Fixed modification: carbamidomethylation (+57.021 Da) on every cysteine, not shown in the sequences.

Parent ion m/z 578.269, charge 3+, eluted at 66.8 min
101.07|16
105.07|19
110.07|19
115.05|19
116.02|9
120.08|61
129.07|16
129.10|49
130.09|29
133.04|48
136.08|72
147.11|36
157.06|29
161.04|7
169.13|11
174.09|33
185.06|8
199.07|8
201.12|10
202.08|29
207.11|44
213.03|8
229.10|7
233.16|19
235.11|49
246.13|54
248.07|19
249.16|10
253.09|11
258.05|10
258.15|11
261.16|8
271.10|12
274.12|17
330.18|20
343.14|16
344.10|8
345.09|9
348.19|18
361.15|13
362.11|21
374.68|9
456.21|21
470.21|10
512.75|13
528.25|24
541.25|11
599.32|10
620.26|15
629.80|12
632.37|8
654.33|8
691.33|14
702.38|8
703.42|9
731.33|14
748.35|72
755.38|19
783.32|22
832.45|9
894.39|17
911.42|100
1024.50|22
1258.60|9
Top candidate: NSCISFIYGGCRGNK 99%
Modifications: only the fixed ones
Theoretical neutral mass: 1731.7821 Da
Share of listed intensity explained: 74%
Source protein: Kunitz-type protease inhibitor 2 (Spint2, Q9WU03)
Taxon: Mus musculus
Neutral mass: 1731.785 Da
Residues whose order the peaks leave open: N1-S2, S5-F6, G10-N14
What each peak is:
- 115.05: int GG
- 120.08: F immonium
- 129.10: y_1-H2O+
- 130.09: y_1-NH3+
- 133.04: C(cam) immonium
- 136.08: Y immonium
- 147.11: y_1+
- 174.09: a_2+
- 185.06: b_2-NH3+
- 201.12: int IS
- 202.08: b_2+
- 207.11: int SF-CO
- 233.16: int FI-CO
- 235.11: int SF
- 246.13: int CI-CO
- 248.07: int SC
- 261.16: int FI
- 274.12: int CI
- 330.18: int ISF-H2O
- 343.14: int SCI-H2O
- 344.10: b_3-H2O+
- 345.09: b_3-NH3+
- 348.19: int ISF
- 361.15: int SCI
- 362.11: b_3+
- 374.68: y_7++
- 456.21: y_8++
- 512.75: y_9++
- 629.80: y_11++
- 691.33: y_6+
- 731.33: y_7-NH3+
- 748.35: y_7+
- 894.39: y_8-NH3+
- 911.42: y_8+
- 1024.50: y_9+
- 1258.60: y_11+

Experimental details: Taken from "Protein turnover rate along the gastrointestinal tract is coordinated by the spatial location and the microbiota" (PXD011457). Organism of origin: Mus musculus. Sample conditions: fraction: SAX fraction pH 11. Digestion: trypsin. The data were collected using HCD fragmentation.